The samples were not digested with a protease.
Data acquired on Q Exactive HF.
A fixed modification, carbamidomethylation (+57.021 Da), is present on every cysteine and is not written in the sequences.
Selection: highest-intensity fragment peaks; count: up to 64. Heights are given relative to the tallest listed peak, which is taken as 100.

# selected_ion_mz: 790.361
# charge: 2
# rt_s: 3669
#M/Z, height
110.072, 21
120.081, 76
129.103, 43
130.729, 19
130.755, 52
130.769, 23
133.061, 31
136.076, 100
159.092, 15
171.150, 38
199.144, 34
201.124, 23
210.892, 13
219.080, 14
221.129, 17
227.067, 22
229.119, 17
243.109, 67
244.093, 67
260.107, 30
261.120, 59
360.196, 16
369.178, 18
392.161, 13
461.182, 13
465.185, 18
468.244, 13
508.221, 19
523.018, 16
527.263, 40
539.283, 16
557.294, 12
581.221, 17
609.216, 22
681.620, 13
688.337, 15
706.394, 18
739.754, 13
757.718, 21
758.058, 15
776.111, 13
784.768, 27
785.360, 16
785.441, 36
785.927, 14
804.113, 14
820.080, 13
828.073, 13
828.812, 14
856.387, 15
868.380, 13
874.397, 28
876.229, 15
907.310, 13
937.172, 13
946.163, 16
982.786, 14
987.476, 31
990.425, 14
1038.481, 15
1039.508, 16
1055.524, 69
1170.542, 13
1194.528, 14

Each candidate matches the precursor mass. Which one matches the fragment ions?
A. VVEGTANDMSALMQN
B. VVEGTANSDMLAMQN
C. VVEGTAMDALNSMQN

The answer is C. Looking at matched b and y ions, we get 5 for A, 5 for B and 8 for C.

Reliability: 99%
Peak labels:
133.061  y1+
171.150  a2+
199.144  b2+
243.109  y2-H2O+
244.093  y2-NH3+
261.120  y2+
392.161  y3+
461.182  y4-H2O+
468.244  b5-H2O+
539.283  b6-H2O+
557.294  b6+
688.337  b7+
856.387  b9-H2O+
874.397  b9+
987.476  b10+
1170.542  b12-H2O+